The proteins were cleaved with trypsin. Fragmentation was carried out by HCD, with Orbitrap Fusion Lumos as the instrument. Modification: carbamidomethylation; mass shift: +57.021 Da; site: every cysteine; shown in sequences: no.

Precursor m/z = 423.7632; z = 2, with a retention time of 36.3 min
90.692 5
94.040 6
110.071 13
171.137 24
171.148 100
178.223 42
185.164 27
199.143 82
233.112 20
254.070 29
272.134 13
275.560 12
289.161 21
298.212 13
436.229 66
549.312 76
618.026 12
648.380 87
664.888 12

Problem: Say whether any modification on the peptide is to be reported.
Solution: No, none.

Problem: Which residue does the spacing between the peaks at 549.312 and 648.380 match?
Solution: With a residue mass of 99.068, valine (V) matches the gap of 99.068.

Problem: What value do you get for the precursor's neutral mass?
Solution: That works out to 845.512 Da: (m/z − 1.00728) × 2.

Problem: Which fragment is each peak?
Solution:
y3 +GGR 289.16
y4 +F 436.23
y5 +I 549.31
y6 +V 648.38
b2 +VV 199.14
b3 +V 298.21
y3-NH3 272.13
a2 171.15

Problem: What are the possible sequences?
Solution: VVVIFGGR, firm

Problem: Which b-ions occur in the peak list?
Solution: b2 and b3.

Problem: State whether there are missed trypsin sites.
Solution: Count: 0.